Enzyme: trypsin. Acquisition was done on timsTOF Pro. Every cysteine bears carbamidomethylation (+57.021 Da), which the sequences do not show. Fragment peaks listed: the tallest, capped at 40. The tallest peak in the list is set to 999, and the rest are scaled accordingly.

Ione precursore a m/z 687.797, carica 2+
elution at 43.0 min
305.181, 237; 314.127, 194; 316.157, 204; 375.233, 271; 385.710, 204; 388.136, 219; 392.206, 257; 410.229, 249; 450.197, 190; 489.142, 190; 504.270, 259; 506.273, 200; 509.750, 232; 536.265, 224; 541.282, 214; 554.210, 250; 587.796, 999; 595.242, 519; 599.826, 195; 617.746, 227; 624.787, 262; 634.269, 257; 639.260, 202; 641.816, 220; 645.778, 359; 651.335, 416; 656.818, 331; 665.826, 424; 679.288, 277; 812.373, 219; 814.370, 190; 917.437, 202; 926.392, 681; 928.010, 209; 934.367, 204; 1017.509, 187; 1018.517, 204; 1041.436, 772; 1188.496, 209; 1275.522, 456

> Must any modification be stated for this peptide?
No, there is none to report.

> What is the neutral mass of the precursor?
Result 1373.579 Da; calc: (m/z − 1.00728) × 2.

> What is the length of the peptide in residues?
Number of residues: 11.

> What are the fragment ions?
b3-18 316.157
y3 375.233
y4 504.270
y5 651.335
precursor-17^2 679.288
y7 926.392
y8 1041.436
y9 1188.496
y10 1275.522

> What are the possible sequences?
VSFDDCFESIR
Match probability: 99%
Next best: none in contention

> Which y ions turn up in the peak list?
y3, y4, y5, y7, y8, y9 and y10.

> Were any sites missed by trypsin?
There are none.

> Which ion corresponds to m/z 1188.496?
At m/z 1188.496: y9, corresponding to the last 9 residues (FDDCFESIR), charge 1+.